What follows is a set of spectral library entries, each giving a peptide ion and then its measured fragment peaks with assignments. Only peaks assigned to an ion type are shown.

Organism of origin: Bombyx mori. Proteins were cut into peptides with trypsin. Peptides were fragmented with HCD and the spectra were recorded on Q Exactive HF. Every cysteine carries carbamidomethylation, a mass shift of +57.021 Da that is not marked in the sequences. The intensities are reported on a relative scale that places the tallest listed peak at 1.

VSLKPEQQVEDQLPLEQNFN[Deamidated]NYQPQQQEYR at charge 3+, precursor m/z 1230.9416
120.081  0.057 imm F
136.076  0.059 imm Y
175.120  0.149 y(1)
183.150  0.092 internal-LP-CO
211.145  0.081 internal-LP
242.187  0.045 internal-LK
244.094  0.044 internal-DQ
282.182  0.038 b(3)-H2O
338.184  0.112 y(2)
340.188  0.085 internal-PLE
355.163  0.033 internal-PEQ
467.227  0.086 y(3)
468.249  0.068 internal-PLEQ
474.732  0.053 y(7)++
483.221  0.056 internal-PEQQ
582.291  0.096 internal-PEQQV
595.286  0.109 y(4)
711.333  0.034 internal-PEQQVE
723.345  0.093 y(5)
729.362  0.045 internal-PLEQNF
747.897  0.036 b(13)++
782.446  0.031 b(7)
851.405  0.031 y(6)
910.506  0.049 b(8)
931.432  0.053 y(7)-NH3
948.457  1.000 y(7)
1009.574  0.065 b(9)
1059.495  0.036 y(8)-NH3
1076.516  0.151 y(8)
1090.496  0.039 y(17)-NH3++
1099.006  0.180 y(17)++
1112.073  0.049 b(19)++
1112.576  0.073 b(19)++ isotope
1225.267  0.087 precursor-NH3+++
1239.580  0.121 y(9)
1253.643  0.055 b(11)
1353.623  0.094 y(10)
1372.173  0.086 b(23)++
1372.673  0.162 b(23)++ isotope
1381.705  0.063 b(12)
1468.645  0.137 y(11)
1494.787  0.206 b(13)
1615.721  0.047 y(12)
1729.767  0.036 y(13)
Certainty: very likely, 95%

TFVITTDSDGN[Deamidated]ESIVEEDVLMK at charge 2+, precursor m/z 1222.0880
120.081  0.559 imm F
129.103  0.607 y(1)-H2O
130.087  0.258 y(1)-NH3
147.113  0.343 y(1)
221.130  0.608 a(2)
249.124  1.000 b(2)
278.154  0.222 y(2)
348.193  0.808 b(3)
391.239  0.234 y(3)
461.278  0.155 b(4)
605.338  0.140 y(5)
734.383  0.214 y(6)
863.421  0.287 y(7)
962.491  0.306 y(8)
1048.498  0.139 y(19)++
1162.619  0.164 y(10)
1163.617  0.187 y(10) isotope
1213.090  0.237 precursor-H2O++
1463.713  0.260 y(13)
1578.743  0.172 y(14)
1665.776  0.205 y(15)
1780.806  0.197 y(16)
1881.844  0.159 y(17)
1982.902  0.258 y(18)
Certainty: very likely, 90%